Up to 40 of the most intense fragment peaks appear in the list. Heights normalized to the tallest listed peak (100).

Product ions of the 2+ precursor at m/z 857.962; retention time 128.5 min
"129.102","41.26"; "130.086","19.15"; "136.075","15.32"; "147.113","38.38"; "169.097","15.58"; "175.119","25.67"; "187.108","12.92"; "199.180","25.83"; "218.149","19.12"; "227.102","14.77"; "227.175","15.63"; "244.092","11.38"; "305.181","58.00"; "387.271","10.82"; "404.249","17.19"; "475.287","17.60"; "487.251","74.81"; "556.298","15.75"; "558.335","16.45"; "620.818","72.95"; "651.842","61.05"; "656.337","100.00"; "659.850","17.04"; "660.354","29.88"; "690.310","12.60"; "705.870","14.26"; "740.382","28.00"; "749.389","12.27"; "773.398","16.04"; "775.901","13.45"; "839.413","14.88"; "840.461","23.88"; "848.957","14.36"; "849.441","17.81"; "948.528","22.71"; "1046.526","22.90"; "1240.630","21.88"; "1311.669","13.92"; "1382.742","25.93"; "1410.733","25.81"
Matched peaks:
  129.102 y1-H2O
  130.086 y1-NH3
  136.075 imm Y
  147.113 y1
  169.097 internal VS-H2O
  187.108 internal VS
  199.180 a2
  218.149 y2
  227.175 b2
  305.181 y3
  404.249 y4
  475.287 y5
  556.298 b9^2
  620.818 b10^2
  651.842 y11^2
  656.337 b11^2
  705.870 b12^2
  740.382 b13-H2O^2
  749.389 b13^2
  775.901 b14-H2O^2
  848.957 parent-H2O^2
  849.441 parent-NH3^2
  948.528 b8
  1240.630 b10
  1311.669 b11
  1382.742 a12
  1410.733 b12
Plausible peptides:
#1 ILADIREHYEAVSAK (prob. 0.50)
#2 IIADIREHYEAVSAK (prob. 0.50)
Measured neutral mass: 1713.909 Da

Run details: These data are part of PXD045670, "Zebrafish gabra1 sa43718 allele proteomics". The sample derives from Danio rerio. Sample conditions: material: whole brain homogenate. The digesting enzyme was trypsin. The data come from Q Exactive.